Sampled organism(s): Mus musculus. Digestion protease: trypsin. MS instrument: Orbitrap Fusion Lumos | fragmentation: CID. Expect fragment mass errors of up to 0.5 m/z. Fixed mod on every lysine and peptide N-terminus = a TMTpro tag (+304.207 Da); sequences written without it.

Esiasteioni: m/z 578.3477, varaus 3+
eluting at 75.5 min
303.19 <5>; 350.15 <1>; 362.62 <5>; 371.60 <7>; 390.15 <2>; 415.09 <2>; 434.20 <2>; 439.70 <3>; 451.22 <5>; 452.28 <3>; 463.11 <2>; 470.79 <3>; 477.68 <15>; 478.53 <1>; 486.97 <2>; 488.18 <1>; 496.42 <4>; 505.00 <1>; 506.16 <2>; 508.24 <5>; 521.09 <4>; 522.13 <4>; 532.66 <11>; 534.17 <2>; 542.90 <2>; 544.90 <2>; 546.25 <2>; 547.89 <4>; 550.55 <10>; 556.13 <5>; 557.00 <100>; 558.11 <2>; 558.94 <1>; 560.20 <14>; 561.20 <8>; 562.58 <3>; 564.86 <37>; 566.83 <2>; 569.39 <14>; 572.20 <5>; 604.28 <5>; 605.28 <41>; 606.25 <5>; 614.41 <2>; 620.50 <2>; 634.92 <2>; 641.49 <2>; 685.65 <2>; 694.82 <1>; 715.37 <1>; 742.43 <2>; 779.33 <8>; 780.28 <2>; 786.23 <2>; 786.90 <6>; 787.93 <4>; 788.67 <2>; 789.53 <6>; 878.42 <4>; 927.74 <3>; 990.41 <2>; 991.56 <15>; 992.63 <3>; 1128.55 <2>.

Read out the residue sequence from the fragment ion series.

The precursor appears at m/z 578.3477 with charge 3+; its neutral mass is 1732.021 Da.

y ladder, read from the C-terminal end, beginning with water plus a proton (19.018):
y1 451.22: +432.20 = K(+304.21)
y2 508.24: +57.02 = G
y3 605.28: +97.04 = P
Going from the last y ion to the whole peptide (MH+): 1127.75 = a gap that this step does not resolve

Take a proton (1.007) as the start and read the b series from the N-terminus:
b? 779.33: +778.32 = a gap that this step does not resolve
b? 878.42: +99.09 = V
b? 991.56: +113.14 = L/I
b? 1128.55: +136.99 = H
MH+ - H2O - last b ion: 586.47 = a gap that this step does not resolve

Partial sequence: [778.32]VLHPGK. Mass does not tell L from I, so L stands for either.

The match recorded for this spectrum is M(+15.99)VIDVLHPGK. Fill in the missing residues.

The gap of 778.32 is (+304.21)-M(+15.99)VID, calculated 778.422.
The whole peptide comes to 1732.020 Da, against 1732.021 measured.

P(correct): 0.99
Annotation:
y1+ +K: 451.22
y2+ +G: 508.24
y3+ +P: 605.28
y3++: 303.19
y4++ +H: 371.60
y6++ +VL: 477.68
b4+: 779.33
b5+ +V: 878.42
b5++: 439.70
b6+ +L: 991.56
b6++: 496.42
b7+ +H: 1128.55
b7++: 564.86
b8-H2O++: 604.28
y3+ 13C: 606.25
b4+ 13C: 780.28
b6+ 13C: 992.63